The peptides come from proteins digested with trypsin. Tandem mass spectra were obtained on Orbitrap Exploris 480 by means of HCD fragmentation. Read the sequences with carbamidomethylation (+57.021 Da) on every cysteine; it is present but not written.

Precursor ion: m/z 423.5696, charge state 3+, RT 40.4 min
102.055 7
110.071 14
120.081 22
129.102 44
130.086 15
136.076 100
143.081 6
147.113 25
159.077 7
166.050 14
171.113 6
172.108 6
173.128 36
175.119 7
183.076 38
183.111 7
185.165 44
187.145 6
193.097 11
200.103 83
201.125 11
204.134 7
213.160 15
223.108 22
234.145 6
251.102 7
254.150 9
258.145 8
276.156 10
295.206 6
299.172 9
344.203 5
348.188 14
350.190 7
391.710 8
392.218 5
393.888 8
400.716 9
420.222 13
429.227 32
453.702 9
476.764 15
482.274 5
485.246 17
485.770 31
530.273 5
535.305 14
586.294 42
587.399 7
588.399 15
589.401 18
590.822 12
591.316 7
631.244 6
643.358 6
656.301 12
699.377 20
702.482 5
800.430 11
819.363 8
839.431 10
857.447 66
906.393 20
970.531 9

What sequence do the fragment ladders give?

The precursor at m/z 423.5696 with charge 3+ has a neutral mass of 1267.687 Da.

We read the y series from the C-terminus, starting from water plus a proton (19.018):
y1 147.113: +128.095 = K
y2 234.145: +87.032 = S
y3 348.188: +114.043 = N
y4 485.246: +137.058 = H
y5 586.294: +101.048 = T
y6 699.377: +113.083 = L/I
y7 800.430: +101.053 = T
y8 857.447: +57.017 = G
y9 970.531: +113.084 = L/I
Last y -> MH+ (whole peptide): 298.16 = a gap, not read here

b series | from N-terminus | start H+ (1.007):
b2 200.103: +199.096 = a gap (could be A + Q, in either order)
b3 299.172: +99.069 = V

These singly charged ions give only part of the sequence: [199.096]VLGTLTHNSK. Any L could be I.

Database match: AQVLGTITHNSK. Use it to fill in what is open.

AQ accounts for the 199.096 gap (calc. 199.096).
Peptide mass: 1267.688 Da (calculated).

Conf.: 99%
Assignments:
200.103  b2
857.447  y8
129.102  y1-H2O
185.165  int VL-CO
586.294  y5
183.076  b2-NH3
429.227  y8 2+
485.770  y9 2+
147.113  y1
699.377  y6
485.246  y4
130.086  y1-NH3
476.764  y9-H2O 2+
213.160  int VL
110.071  immonium H
535.305  y10 2+
348.188  y3
420.222  y8-H2O 2+
590.822  y11-NH3 2+
800.430  y7
839.431  y8-H2O
400.716  y7 2+
970.531  y9
299.172  b3
391.710  y7-H2O 2+
159.077  int GT
350.190  y6 2+
234.145  y2
171.113  int LG
172.108  a2